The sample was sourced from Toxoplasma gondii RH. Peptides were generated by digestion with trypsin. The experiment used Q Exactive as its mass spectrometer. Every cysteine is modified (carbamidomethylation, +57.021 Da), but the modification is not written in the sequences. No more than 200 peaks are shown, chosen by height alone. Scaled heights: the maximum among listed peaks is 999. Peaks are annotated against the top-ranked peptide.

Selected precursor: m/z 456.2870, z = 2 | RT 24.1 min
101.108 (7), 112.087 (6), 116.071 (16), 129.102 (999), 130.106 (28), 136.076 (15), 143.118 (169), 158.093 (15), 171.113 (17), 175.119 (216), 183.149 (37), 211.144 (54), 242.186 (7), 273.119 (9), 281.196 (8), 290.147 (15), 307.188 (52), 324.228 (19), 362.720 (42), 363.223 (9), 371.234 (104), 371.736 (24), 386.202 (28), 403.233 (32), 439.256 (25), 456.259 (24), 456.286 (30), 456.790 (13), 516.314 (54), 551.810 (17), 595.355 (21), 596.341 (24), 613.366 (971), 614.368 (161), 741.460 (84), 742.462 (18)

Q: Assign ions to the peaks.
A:
m/z 101.11: Imm-K
m/z 112.09: Imm-R-NH3
m/z 143.12: a2
m/z 158.09: y1-NH3
m/z 171.11: b2
m/z 175.12: y1
m/z 183.15: internal-PI-CO
m/z 211.14: internal-PI
m/z 242.19: internal-IK
m/z 273.12: y2-NH3
m/z 281.20: b3-H2O
m/z 290.15: y2
m/z 307.19: y5^2+
m/z 324.23: internal-PIL
m/z 362.72: y6-NH3^2+
m/z 363.22: y6-NH3^2+ isotope
m/z 371.23: y6^2+
m/z 371.74: y6^2+ isotope
m/z 386.20: y3-NH3
m/z 403.23: y3
m/z 439.26: internal-PILD
m/z 456.29: precursor^2+
m/z 456.79: precursor^2+ isotope
m/z 516.31: y4
m/z 595.36: y5-H2O
m/z 596.34: y5-NH3
m/z 613.37: y5
m/z 614.37: y5 isotope
m/z 741.46: y6
m/z 742.46: y6 isotope

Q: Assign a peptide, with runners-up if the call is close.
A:
#1 GIKPILDR: 99%

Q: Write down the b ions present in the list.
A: b2.

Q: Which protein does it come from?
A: RNA helicase (BN1205_001330, A0A0F7VFL4), residues 69 to 76.

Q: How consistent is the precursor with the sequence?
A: The calculated m/z is 456.2873, so the error is -0.6 ppm.